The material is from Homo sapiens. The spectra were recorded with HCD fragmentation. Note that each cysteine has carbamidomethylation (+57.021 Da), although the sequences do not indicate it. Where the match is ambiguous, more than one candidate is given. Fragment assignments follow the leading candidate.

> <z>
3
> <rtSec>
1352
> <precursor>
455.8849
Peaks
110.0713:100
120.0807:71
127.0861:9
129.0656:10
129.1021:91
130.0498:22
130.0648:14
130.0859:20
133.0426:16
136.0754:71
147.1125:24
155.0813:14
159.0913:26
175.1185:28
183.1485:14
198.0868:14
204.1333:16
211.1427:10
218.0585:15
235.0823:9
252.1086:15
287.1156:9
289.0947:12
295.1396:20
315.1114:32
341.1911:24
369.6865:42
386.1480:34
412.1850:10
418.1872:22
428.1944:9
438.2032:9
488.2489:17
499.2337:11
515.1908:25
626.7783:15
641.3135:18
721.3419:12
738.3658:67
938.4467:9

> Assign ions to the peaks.
m/z 147.1125: y1
m/z 204.1333: y2
m/z 341.1911: y3
m/z 641.3135: y5
m/z 738.3658: y6
m/z 369.6865: y6^2+
m/z 938.4467: y8
m/z 626.7783: y11^2+
m/z 418.1872: y11^3+
m/z 211.1427: b2
m/z 428.1944: b4
m/z 499.2337: b5
m/z 129.1021: y1-H2O
m/z 130.0859: y1-NH3
m/z 721.3419: y6-NH3
m/z 183.1485: a2
m/z 127.0861: internal PG-CO
m/z 155.0813: internal PG
m/z 218.0585: internal GC
m/z 252.1086: internal NH
m/z 289.0947: internal GCA
m/z 315.1114: internal PGC
m/z 386.1480: internal PGCA
m/z 515.1908: internal PGCAE
m/z 110.0713: imm(H)
m/z 133.0426: imm(C(cam))
m/z 159.0913: imm(W)

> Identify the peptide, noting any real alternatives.
1. LPGCAEPWNHGK: confident